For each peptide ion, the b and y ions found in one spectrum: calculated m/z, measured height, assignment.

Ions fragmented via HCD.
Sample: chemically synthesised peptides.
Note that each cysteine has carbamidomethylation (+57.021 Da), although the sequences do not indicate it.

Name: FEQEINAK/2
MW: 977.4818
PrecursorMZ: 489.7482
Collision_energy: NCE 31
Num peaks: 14
147.1128 562 y1
218.1499 217 y2
223.1421 6 y4++
277.1183 658 b2
332.1928 531 y3
351.6927 28 y6++
405.1768 334 b3
416.2140 9 y7++
445.2769 455 y4
534.2195 32 b4
574.3195 490 y5
702.3781 999 y6
761.3464 6 b6
831.4207 484 y7

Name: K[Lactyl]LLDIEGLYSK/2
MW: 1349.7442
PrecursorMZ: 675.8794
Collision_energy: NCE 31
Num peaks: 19
147.1128 207 y1
234.1448 325 y2
284.1605 21 y5++
314.2074 711 b2
397.2082 346 y3
427.2915 324 b3
510.2922 74 y4
542.3184 237 b4
559.3106 7 b9++
567.3137 324 y5
602.8266 67 b10++
655.4025 18 b5
696.3563 325 y6
809.4404 305 y7
841.4666 48 b7
924.4673 633 y8
954.5506 29 b8
1037.5514 999 y9
1150.6354 207 y10

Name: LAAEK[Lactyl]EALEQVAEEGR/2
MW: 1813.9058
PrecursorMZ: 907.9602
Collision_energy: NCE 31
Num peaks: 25
175.1190 193 y1
185.1284 617 b2
232.1404 459 y2
256.1656 357 b3
361.1830 401 y3
385.2082 167 b4
490.2256 280 y4
561.2627 354 y5
585.3243 59 b5
660.3311 184 y6
714.3668 145 b6
780.3810 17 y13++
785.4039 169 b7
788.3897 665 y7
898.4880 52 b8
917.4323 999 y8
1027.5306 17 b9
1030.5164 428 y9
1101.5535 622 y10
1230.5961 366 y11
1254.6576 58 b11
1325.6947 27 b12
1430.7122 255 y12
1559.7548 102 y13
1630.7919 77 y14

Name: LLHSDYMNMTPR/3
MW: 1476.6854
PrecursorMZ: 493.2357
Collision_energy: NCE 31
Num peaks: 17
136.5895 63 y2++
175.1190 600 y1
187.1133 57 y3++
227.1754 112 b2
272.1717 999 y2
283.6503 17 b5++
364.2343 104 b3
365.1819 23 b6++
373.2194 614 y3
451.2664 106 b4
487.7237 67 b8++
504.2599 459 y4
566.2933 186 b5
618.3028 856 y5
729.3566 468 b6
860.3971 104 b7
974.4400 84 b8

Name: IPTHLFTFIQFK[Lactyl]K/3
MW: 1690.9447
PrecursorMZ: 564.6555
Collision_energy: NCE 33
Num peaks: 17
147.1128 442 y1
211.1441 136 b2
347.2289 753 y2
449.2507 559 b4
494.2973 999 y3
562.3348 230 b5
622.3559 979 y4
622.3579 979 y9++
690.8873 185 y10++
709.4032 152 b6
735.4399 624 y5
789.9376 141 y12++
810.4509 288 b7
882.5084 210 y6
957.5193 383 b8
983.5560 329 y7
1130.6245 372 y8

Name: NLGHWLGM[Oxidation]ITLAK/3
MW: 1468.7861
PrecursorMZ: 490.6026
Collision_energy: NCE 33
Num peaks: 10
147.1128 999 y1
218.1499 666 y2
228.1343 401 b2
331.2340 285 y3
432.2816 922 y4
545.3657 390 y5
749.4226 466 y7
778.3995 184 b7
862.5067 144 y8
1048.5859 225 y9

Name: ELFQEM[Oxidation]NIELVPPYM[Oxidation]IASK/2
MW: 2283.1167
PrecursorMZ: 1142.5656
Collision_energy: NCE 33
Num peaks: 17
147.1128 46 y1
234.1448 14 y2
243.1339 68 b2
305.1819 56 y3
390.2024 20 b3
418.2660 34 y4
518.2609 26 b4
565.3014 38 y5
647.3035 34 b5
825.4175 48 y7
908.3818 30 b7
922.4703 999 y8
1021.4659 31 b8
1021.5387 41 y9
1134.6228 24 y10
1150.5085 24 b9
1263.6653 40 y11

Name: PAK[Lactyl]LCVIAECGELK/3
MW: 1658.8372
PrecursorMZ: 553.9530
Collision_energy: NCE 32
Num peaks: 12
147.1128 992 y1
169.0972 51 b2
260.1969 479 y2
303.6494 23 y5++
369.2133 999 b3
389.2395 284 y3
446.2609 267 y4
482.2973 699 b4
606.2916 30 y5
646.3229 42 y11++
746.3809 98 y12++
806.3713 24 y7

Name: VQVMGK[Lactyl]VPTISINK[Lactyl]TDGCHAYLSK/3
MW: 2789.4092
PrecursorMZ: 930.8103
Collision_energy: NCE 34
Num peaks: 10
147.1128 58 y1
228.1343 999 b2
234.1448 138 y2
327.2027 340 b3
347.2289 155 y3
510.2922 120 y4
581.3293 59 y5
715.3807 112 b6
718.3882 61 y6
814.4492 41 b7

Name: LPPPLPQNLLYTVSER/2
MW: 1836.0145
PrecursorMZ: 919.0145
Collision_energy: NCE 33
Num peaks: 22
175.1190 125 y1
211.1441 286 b2
304.1616 14 y2
308.1969 168 b3
391.1936 34 y3
405.2496 146 b4
518.3337 47 b5
591.3097 51 y5
660.3513 140 y11++
716.8934 26 y12++
754.3730 80 y6
765.4197 58 y13++
813.9461 999 y14++
862.4725 473 y15++
867.4570 72 y7
980.5411 31 y8
1094.5841 69 y9
1222.6426 34 y10
1319.6954 583 y11
1432.7794 61 y12
1529.8323 336 y13
1626.8850 718 y14